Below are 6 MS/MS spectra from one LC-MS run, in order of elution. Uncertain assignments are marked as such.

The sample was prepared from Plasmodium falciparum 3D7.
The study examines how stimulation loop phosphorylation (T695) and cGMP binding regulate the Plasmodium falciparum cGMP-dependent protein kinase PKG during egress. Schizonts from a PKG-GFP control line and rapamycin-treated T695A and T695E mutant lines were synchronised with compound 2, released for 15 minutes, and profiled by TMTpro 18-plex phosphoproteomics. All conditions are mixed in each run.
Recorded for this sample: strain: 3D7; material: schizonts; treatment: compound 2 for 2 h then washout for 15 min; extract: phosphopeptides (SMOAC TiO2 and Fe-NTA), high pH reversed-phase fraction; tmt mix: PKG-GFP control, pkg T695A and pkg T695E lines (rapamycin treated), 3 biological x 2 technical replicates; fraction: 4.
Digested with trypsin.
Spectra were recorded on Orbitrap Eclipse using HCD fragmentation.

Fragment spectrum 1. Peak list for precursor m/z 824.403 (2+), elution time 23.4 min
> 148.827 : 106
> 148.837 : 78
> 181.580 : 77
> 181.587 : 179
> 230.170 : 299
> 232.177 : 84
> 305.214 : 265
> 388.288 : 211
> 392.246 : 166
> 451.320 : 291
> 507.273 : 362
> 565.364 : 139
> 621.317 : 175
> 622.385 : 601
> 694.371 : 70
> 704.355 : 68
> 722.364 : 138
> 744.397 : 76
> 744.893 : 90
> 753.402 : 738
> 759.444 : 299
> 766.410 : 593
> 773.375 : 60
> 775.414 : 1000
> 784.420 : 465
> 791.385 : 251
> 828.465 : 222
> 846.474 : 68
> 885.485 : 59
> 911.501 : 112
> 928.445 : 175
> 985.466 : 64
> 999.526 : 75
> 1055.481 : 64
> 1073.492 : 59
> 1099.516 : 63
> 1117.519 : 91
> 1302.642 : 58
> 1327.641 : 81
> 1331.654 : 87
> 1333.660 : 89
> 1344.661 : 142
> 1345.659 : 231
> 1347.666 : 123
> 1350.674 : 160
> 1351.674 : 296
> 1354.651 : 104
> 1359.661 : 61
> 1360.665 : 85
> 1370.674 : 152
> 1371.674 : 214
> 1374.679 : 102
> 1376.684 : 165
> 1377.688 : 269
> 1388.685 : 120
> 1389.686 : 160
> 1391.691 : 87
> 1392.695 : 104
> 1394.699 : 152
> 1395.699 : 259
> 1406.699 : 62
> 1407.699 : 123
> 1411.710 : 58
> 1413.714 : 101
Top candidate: (+304.21)-SDNTS(+79.97)HGNK(+304.21)
Conf.: 95%
Other contenders: (+304.21)-SDNT(+79.97)SHGNK(+304.21) (5%)
Positional isomers that this scan does not fully resolve.
PTMs: a TMTpro tag on the N-terminus, phosphorylation on S5 and a TMTpro tag on K9; Formula: C52[13C]14H109N16[15N]4O26P; Intensity explained: 38%; Observed mass: 1646.791 Da
Peak identities, taking the likeliest candidate: whole tag at 305.214, b1 at 392.246, y1 at 451.320, b2 at 507.273, y2 at 565.364, b3 at 621.317, y3 at 622.385, a4 at 694.371, b4-H2O at 704.355, b4 at 722.364, y4 at 759.444, parent-H3PO4++ at 775.414, b5-H3PO4 at 791.385, y5-H3PO4 at 828.465, b6-H3PO4 at 928.445, b7-H3PO4 at 985.466, b8-H3PO4 at 1099.516

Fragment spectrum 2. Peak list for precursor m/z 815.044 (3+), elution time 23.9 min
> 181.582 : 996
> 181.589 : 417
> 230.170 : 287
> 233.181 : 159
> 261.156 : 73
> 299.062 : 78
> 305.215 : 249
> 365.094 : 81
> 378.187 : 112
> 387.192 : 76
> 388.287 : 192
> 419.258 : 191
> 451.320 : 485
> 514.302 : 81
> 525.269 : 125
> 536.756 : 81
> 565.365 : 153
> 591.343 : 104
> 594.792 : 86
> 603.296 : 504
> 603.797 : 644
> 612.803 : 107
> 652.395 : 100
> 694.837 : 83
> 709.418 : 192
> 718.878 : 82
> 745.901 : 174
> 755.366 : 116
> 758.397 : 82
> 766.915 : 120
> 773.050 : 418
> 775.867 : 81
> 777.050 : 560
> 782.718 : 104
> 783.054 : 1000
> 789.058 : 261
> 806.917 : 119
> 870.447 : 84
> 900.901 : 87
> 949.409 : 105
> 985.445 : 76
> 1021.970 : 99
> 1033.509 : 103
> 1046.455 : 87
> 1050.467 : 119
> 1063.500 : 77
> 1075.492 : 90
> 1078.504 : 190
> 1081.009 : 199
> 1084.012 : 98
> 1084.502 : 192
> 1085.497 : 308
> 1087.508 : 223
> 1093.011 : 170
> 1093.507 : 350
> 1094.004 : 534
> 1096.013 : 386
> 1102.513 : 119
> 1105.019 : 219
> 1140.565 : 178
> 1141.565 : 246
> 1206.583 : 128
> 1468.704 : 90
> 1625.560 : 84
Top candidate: (+304.21)-NSANSRDSS(+79.97)PSSC(+57.02)GSNK(+304.21)
Conf.: 70%
Other contenders: (+304.21)-NSANSRDS(+79.97)SPSSC(+57.02)GSNK(+304.21) (10%)
Positional isomers that this scan does not fully resolve.
Observed mass: 2442.110 Da
Peak identities, taking the likeliest candidate: whole tag at 305.215, b1 at 419.258, y1 at 451.320, b7++ at 525.269, y2 at 565.365, b9-H3PO4++ at 603.296, b9-H3PO4++ M+1 at 603.797, y3 at 652.395, y4 at 709.418, y8 at 1140.565, y8 M+1 at 1141.565

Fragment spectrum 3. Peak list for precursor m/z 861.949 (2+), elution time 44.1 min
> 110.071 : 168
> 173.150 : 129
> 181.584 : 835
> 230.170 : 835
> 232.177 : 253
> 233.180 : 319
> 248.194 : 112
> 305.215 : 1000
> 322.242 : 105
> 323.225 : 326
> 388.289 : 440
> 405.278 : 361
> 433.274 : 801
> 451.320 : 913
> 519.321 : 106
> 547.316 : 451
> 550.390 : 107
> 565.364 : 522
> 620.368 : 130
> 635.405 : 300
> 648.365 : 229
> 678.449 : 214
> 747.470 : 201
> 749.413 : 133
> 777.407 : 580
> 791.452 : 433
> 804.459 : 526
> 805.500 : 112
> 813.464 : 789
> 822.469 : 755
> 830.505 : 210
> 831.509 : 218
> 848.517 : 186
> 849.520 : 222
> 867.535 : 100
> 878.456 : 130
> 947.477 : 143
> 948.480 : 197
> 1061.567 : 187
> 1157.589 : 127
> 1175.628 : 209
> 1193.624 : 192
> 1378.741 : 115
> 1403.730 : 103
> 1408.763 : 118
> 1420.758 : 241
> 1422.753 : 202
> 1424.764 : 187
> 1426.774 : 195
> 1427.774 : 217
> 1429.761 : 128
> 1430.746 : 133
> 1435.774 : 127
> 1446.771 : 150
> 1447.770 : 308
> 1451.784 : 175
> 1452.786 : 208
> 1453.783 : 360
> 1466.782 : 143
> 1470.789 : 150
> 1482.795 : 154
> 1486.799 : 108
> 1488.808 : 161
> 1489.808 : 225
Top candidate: (+304.21)-QNTETS(+79.97)LNK(+304.21)
Conf.: 99%
PTMs: a TMTpro tag on the N-terminus, phosphorylation on S6 and a TMTpro tag on K9; Formula: C57[13C]14H122N15[15N]4O27P; Intensity explained: 33%; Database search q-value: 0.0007; Observed mass: 1721.883 Da
Peak identities: whole tag at 305.215, a1 at 405.278, b1 at 433.274, y1 at 451.320, a2 at 519.321, b2 at 547.316, y2 at 565.364, a3 at 620.368, b3 at 648.365, y3 at 678.449, y4-H3PO4 at 747.470, a4 at 749.413, b4 at 777.407, y5-H3PO4 at 848.517, b5 at 878.456, b6-H3PO4 at 947.477

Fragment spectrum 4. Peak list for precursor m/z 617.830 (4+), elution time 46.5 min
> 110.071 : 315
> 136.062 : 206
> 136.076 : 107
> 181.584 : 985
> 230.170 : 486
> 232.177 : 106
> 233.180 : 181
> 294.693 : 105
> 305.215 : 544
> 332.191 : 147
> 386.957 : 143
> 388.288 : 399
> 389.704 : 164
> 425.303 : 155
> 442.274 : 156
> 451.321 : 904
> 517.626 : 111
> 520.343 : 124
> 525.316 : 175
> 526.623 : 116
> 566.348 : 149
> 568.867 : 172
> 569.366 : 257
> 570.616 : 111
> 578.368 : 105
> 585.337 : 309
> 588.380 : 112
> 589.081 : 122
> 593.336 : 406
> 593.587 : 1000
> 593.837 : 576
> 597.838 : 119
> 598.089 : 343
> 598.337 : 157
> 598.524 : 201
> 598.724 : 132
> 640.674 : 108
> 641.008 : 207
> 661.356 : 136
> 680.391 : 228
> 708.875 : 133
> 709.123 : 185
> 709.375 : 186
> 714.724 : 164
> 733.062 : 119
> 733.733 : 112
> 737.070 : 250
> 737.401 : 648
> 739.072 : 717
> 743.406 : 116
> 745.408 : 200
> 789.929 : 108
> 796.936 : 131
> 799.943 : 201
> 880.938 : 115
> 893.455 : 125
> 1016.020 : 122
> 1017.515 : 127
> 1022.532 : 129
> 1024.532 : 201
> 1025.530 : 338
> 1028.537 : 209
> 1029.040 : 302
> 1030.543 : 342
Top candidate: (+304.21)-K(+304.21)ENS(+79.97)NREEINDK(+304.21)
Conf.: 90%
PTMs: a TMTpro tag on the N-terminus, a TMTpro tag on K1, phosphorylation on S4 and a TMTpro tag on K12; Formula: C82[13C]21H174N23[15N]6O37P; Intensity explained: 27%; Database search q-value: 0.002; Observed mass: 2467.291 Da
Peak identities: whole tag at 305.215, y1 at 451.321, b4-H3PO4++ at 525.316, y2 at 566.348, parent-H3PO4++++ at 593.336, parent-H3PO4++++ M+1 at 593.587, parent-H3PO4++++ M+2 at 593.837, y8++ at 661.356, y3 at 680.391, b6++ at 709.375

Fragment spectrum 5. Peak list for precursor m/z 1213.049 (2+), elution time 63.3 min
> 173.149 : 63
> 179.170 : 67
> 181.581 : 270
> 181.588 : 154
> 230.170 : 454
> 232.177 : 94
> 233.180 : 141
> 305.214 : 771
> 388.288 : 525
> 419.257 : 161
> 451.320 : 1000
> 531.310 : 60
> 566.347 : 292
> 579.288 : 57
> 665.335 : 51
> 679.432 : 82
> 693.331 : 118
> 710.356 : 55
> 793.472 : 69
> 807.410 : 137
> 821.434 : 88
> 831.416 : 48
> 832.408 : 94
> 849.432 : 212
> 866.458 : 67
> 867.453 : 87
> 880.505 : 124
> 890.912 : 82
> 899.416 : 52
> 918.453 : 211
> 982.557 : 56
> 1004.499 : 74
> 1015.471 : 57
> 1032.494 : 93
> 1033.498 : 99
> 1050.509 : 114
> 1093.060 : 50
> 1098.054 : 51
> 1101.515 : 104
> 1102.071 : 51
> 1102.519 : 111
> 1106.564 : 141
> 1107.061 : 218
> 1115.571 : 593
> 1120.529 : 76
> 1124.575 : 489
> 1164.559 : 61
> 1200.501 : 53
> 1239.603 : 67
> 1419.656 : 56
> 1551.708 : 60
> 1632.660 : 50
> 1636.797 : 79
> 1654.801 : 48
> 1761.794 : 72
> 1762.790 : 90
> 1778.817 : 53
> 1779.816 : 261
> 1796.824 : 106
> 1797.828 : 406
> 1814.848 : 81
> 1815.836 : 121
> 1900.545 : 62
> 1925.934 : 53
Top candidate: (+304.21)-NC(+57.02)NRSNS(+79.97)FT(+79.97)SNIDK(+304.21)
Conf.: 60%
Other contenders: (+304.21)-NC(+57.02)NRS(+79.97)NS(+79.97)FTSNIDK(+304.21) (20%); (+304.21)-NC(+57.02)NRS(+79.97)NSFT(+79.97)SNIDK(+304.21) (15%)
Positional isomers that this scan does not fully resolve.
Observed mass: 2424.083 Da
Peak identities, taking the likeliest candidate: whole tag at 305.214, b1 at 419.257, y1 at 451.320, y2 at 566.347, b2 at 579.288, a3 at 665.335, y3 at 679.432, b3 at 693.331, y4 at 793.472, a4 at 821.434, b4-H2O at 831.416, b4-NH3 at 832.408, b4 at 849.432, y5 at 880.505, b5-H2O at 918.453, b6-H2O at 1032.494, b6-H2O M+1 at 1033.498, b6 at 1050.509

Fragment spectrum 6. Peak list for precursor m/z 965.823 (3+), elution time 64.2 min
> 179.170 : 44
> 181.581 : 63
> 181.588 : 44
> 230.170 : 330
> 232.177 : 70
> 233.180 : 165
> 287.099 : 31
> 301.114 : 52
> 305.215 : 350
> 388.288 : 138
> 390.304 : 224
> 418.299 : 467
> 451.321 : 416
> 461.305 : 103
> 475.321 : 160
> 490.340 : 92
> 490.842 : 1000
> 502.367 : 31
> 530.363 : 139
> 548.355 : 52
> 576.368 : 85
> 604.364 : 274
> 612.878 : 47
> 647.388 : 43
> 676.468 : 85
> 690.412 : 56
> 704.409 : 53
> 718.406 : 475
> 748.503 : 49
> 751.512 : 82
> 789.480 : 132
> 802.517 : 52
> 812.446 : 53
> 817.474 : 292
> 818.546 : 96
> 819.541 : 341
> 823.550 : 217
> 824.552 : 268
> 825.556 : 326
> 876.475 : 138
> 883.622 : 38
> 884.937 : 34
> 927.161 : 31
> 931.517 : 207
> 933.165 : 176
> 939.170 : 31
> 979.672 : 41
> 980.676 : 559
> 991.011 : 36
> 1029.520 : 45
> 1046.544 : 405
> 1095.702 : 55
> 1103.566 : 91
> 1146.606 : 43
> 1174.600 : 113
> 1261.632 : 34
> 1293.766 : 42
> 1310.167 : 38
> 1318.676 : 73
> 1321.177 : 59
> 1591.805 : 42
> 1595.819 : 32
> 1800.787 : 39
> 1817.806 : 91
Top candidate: (+304.21)-LGENVNDGASENS(+79.97)EDPK(+304.21)K(+304.21)
Conf.: 99%
PTMs: a TMTpro tag on the N-terminus, phosphorylation on S13, a TMTpro tag on K17 and a TMTpro tag on K18; Formula: C100[13C]21H199N26[15N]6O46P; Intensity explained: 69%; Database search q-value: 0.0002; Observed mass: 2894.447 Da
Peak identities: int NDG at 287.099, int GEN at 301.114, whole tag at 305.215, a1 at 390.304, b1 at 418.299, y1 at 451.321, b2 at 475.321, y3++ at 490.842, int PK(+304.21)-CO at 502.367, int PK(+304.21) at 530.363, y4++ at 548.355, a3 at 576.368, b3 at 604.364, y5++ at 612.878, y6-H3PO4++ at 647.388, a4 at 690.412, y7-H3PO4++ at 704.409, b4 at 718.406, a5 at 789.480, y9-H3PO4++ at 812.446, b5 at 817.474, y11-H3PO4++ at 876.475, y2 at 883.622, b6 at 931.517, parent-H3PO4+++ at 933.165, y3 at 980.676, y13-H3PO4++ at 991.011, b7-NH3 at 1029.520, b7 at 1046.544, y4 at 1095.702, b8 at 1103.566, a9 at 1146.606, b9 at 1174.600, b10 at 1261.632, y6-H3PO4 at 1293.766, b15-H3PO4 at 1817.806